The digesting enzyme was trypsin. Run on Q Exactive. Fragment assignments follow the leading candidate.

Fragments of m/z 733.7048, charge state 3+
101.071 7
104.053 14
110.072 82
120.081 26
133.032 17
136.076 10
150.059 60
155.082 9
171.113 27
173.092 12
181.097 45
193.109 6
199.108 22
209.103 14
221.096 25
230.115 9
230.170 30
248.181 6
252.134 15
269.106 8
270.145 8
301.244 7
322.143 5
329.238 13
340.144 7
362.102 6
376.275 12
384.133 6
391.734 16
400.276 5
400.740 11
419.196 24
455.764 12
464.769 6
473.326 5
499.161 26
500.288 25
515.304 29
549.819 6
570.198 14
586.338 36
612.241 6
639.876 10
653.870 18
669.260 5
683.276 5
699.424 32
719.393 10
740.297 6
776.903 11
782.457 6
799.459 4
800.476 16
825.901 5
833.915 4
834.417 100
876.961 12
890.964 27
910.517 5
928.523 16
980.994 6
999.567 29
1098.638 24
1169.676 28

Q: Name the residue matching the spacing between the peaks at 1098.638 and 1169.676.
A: It works out to 71.038, which fits alanine (A) (residue mass 71.037).

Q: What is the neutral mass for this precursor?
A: 2198.093 Da, obtained as 3 × (m/z − 1.00728).

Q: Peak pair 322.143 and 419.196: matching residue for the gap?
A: The residue mass of proline (P) is 97.053, which matches the gap of 97.053.

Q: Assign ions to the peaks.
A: 150.059: y(1), 221.096: y(2), 322.143: y(3), 419.196: y(4), 329.238: b(1), 400.276: b(2), 515.304: b(3), 586.338: b(4), 699.424: b(5), 800.476: b(6), 928.523: b(7), 999.567: b(8), 1098.638: b(9), 1169.676: b(10), 653.870: b(11)++, 719.393: b(12)++, 776.903: b(13)++, 834.417: b(14)++, 890.964: b(15)++, 782.457: b(6)-H2O, 910.517: b(7)-H2O, 825.901: b(14)-NH3++, 301.244: a(1), 155.082: internal-TA-H2O, 171.113: internal-AV, 173.092: internal-TA, 181.097: internal-PT-H2O, 199.108: internal-PT, 209.103: internal-AH, 230.115: internal-TQ, 252.134: internal-PTA-H2O, 269.106: internal-HM, 270.145: internal-PTA, 340.144: internal-AHM, 362.102: internal-MDD, 384.133: internal-HMD, 499.161: internal-HMDD, 101.071: immonium Q, 104.053: immonium M, 110.072: immonium H, 230.170: intact tag

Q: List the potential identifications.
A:
  [TMT6plex]-VADALTQAVAHMDDLPTAM - firm

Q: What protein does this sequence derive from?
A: Hemoglobin subunit alpha (HBA, P07405), residues 62 to 80; it is shared, with other genes numbering 2.

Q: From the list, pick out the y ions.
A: y1, y2, y3 and y4.

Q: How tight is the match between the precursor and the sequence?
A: The mass error is +0.5 ppm, as the calculated m/z is 733.7044.

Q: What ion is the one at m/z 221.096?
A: The signal at m/z 221.096 corresponds to y(2), namely the last 2 residues (AM), charge 1+.